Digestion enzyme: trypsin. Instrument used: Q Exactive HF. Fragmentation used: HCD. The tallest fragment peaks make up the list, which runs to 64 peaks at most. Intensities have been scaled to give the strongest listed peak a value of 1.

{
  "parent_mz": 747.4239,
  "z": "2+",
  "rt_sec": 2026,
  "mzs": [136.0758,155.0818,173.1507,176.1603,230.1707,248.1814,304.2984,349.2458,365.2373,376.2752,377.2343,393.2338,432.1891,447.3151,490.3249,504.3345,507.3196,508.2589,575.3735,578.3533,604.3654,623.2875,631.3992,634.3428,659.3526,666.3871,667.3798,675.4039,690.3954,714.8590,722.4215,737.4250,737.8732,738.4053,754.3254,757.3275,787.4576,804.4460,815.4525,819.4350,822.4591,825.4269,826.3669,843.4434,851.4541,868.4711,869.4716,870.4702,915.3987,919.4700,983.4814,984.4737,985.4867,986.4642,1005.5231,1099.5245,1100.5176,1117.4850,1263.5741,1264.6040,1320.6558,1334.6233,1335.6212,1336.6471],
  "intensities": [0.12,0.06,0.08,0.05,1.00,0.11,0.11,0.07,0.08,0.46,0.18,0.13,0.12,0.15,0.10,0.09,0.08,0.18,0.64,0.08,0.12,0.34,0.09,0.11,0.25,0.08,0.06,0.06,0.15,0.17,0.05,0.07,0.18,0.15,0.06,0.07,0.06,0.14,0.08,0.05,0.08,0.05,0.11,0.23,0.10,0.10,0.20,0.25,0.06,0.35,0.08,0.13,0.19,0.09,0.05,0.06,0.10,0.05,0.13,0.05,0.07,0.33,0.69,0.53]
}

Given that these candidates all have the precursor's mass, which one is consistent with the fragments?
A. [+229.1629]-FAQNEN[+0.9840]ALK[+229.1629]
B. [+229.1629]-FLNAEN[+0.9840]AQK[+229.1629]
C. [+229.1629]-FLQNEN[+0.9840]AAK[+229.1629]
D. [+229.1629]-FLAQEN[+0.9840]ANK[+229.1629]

B, [+229.1629]-FLNAEN[+0.9840]AQK[+229.1629]. Per candidate, the matched b and y ions number 3 for A, 11 for B, 4 for C and 3 for D.

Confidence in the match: 95%
Peak identities: 230.1707 = intact tag; 349.2458 = a1; 376.2752 = y1; 377.2343 = b1; 490.3249 = b2; 504.3345 = y2; 575.3735 = y3; 604.3654 = b3; 675.4039 = b4; 690.3954 = y4; 738.4053 = prec-18^2+; 804.4460 = b5; 819.4350 = y5; 919.4700 = b6